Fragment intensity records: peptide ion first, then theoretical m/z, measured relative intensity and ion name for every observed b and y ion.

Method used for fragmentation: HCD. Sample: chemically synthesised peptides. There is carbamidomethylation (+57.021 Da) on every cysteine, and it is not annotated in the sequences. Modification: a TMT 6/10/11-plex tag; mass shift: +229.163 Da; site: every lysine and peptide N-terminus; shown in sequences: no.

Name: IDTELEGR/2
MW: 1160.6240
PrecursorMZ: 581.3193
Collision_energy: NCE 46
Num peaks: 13
175.119 42 y1
232.140 78 y2
343.254 14 b1
361.183 10 y3
458.281 57 b2
474.267 30 y4
559.329 42 b3
688.371 100 b4
704.357 57 y6
801.456 18 b5
819.384 19 y7
930.498 10 b6
987.520 9 b7

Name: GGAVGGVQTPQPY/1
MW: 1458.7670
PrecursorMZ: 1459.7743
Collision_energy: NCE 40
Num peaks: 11
182.081 4 y1
279.134 34 y2
287.192 14 b1
344.213 41 b2
415.250 100 b3
514.319 42 b4
571.340 46 b5
628.362 85 b6
727.430 25 b7
855.489 16 b8
956.536 2 b9

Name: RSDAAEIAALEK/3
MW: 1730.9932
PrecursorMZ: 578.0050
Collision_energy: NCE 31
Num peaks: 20
294.669 21 b3++
309.705 8 y3++
330.187 3 b4++
365.706 5 b5++
376.276 31 y1
430.227 69 b6++
486.769 59 b7++
505.318 74 y2
522.288 100 b8++
557.806 90 b9++
614.348 23 b10++
618.402 46 y3
678.870 13 b11++
689.440 44 y4
760.477 28 y5
859.447 18 b6
873.561 5 y6
972.531 5 b7
1043.568 5 b8
1114.605 5 b9

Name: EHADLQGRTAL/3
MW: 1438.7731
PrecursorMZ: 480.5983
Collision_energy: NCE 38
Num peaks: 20
132.102 4 y1
203.139 1 y2
248.639 55 b2++
284.158 11 b3++
341.672 100 b4++
359.213 34 b1
398.214 5 b5++
460.288 1 y4
462.243 1 b6++
496.272 42 b2
517.309 30 y5
567.309 5 b3
568.804 2 b8++
619.328 2 b9++
645.368 30 y6
682.336 22 b4
758.452 14 y7
795.420 2 b5
873.479 10 y8
944.516 2 y9

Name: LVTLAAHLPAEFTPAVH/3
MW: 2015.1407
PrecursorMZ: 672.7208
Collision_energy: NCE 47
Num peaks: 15
156.077 100 y1
255.145 21 y2
326.182 4 y3
343.254 30 b1
423.235 21 y4
442.323 30 b2
468.297 11 b7++
524.283 2 y5
524.839 4 b8++
543.370 46 b3
656.454 52 b4
727.492 79 b5
798.529 52 b6
935.588 3 b7
1048.672 1 b8

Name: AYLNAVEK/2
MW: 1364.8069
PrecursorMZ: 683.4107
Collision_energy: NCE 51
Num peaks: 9
301.207 100 b1
376.276 15 y1
464.271 57 b2
505.318 9 y2
577.355 21 b3
604.387 3 y3
675.424 2 y4
691.398 27 b4
762.435 4 b5

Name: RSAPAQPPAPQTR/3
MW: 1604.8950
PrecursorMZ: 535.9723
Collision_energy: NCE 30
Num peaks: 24
175.119 5 y1
237.155 2 b2++
251.143 1 y4++
272.674 3 b3++
321.200 2 b4++
335.188 7 y6++
356.719 8 b5++
383.714 69 y7++
420.748 100 b6++
469.274 19 b7++
501.278 9 y4
517.801 2 b8++
544.340 2 b3
553.319 14 b9++
572.315 4 y5
665.875 4 b11++
669.368 42 y6
712.430 9 b5
716.399 3 b12++
766.421 65 y7
840.489 42 b6
894.479 2 y8
1062.569 1 y10
1105.632 1 b9

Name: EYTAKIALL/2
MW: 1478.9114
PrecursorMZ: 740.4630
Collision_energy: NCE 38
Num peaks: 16
245.186 2 y2
359.213 30 b1
429.307 1 y4
522.276 13 b2
526.313 57 b5++
582.855 57 b6++
618.374 100 b7++
623.324 12 b3
674.916 41 b8++
694.361 10 b4
786.565 6 y5
857.602 6 y6
958.650 6 y7
1051.619 2 b5
1121.713 7 y8
1164.703 1 b6

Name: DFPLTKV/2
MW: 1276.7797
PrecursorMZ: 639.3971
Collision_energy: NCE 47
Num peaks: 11
118.086 2 y1
345.197 100 b1
475.344 13 y2
492.266 31 b2
576.392 16 y3
589.318 14 b3
689.476 4 y4
702.402 9 b4
786.529 13 y5
803.450 4 b5
933.597 4 y6

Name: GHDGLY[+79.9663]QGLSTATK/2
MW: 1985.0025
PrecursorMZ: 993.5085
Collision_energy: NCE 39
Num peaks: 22
287.192 21 b1
376.276 36 y1
424.251 23 b2
477.323 26 y2
539.278 100 b3
540.739 1 b7++
548.361 19 y3
569.250 4 b8++
596.299 14 b4
649.408 12 y4
709.383 14 b5
736.440 18 y5
849.524 5 y6
850.416 1 y13++
906.546 12 y7
952.413 4 b6
1034.604 4 y8
1080.471 3 b7
1137.493 2 b8
1250.577 2 b9
1277.634 2 y9
1447.740 4 y11